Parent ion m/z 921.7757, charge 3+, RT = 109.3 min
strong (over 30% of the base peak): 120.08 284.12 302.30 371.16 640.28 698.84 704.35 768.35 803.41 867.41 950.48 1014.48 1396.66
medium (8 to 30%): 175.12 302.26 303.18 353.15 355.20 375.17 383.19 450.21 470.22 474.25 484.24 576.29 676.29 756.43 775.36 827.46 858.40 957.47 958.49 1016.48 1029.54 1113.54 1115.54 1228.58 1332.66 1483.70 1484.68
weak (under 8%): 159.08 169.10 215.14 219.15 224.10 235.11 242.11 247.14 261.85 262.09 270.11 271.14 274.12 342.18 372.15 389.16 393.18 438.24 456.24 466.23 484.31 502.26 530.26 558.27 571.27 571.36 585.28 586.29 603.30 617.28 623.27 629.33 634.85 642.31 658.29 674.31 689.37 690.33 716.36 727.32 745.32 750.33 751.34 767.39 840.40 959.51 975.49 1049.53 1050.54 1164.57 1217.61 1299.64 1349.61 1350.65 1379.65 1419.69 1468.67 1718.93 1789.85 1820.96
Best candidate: ESATITC[Carbamidomethyl]LVTGFSPADVFVQW[Trp->Kynurenin]M[Oxidation]QR, probability 90%
Mods: carbamidomethylation on C7, oxidation to kynurenine on W21 and oxidation on M22
Monoisotopic mass: 2762.3044 Da
Precursor mass error: +0.3 ppm
Cleavages seen: 16 of 23
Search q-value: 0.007
Order not fixed by the main ion series: E1-T4, C7-V9, T10-F12
Ion assignments:
1014.48,y7
768.35,y5
867.41,y6
284.12,internal PAD
371.16,b4-H2O
1396.66,y11
640.28,y4
698.84,y11 2+
120.08,immonium F
704.35,y5-CH4SO
803.41,y6-CH4SO
484.24,b5-H2O
1228.58,y9
450.21,y3
1113.54,y8
576.29,y4-CH4SO
383.19,internal PADV
858.40,b8-H2O
303.18,y2
175.12,y1
957.47,b9-H2O
1115.54,b11-H2O
1483.70,y12
375.17,internal ITC[Carbamidomethyl]
745.32,b7-H2O
169.10,internal PA
502.26,b5
262.09,internal TC[Carbamidomethyl]
389.16,b4
975.49,b9
270.11,b3-H2O
585.28,b6-H2O
603.30,b6
629.33,internal PADVFV
247.14,internal VF
219.15,internal VF-CO
530.26,internal PADVF
1299.64,y10
235.11,internal FS
393.18,internal TGFS
690.33,y11-NH3 2+
274.12,internal C[Carbamidomethyl]L
1379.65,y11-NH3
623.27,y4-NH3
215.14,internal TI
159.08,internal SA

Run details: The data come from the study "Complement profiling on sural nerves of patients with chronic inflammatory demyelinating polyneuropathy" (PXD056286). The sample material stems from Homo sapiens. The sample: material: sural nerve. The proteins underwent trypsin digestion. Tandem mass spectra were obtained on Q Exactive HF by means of HCD fragmentation.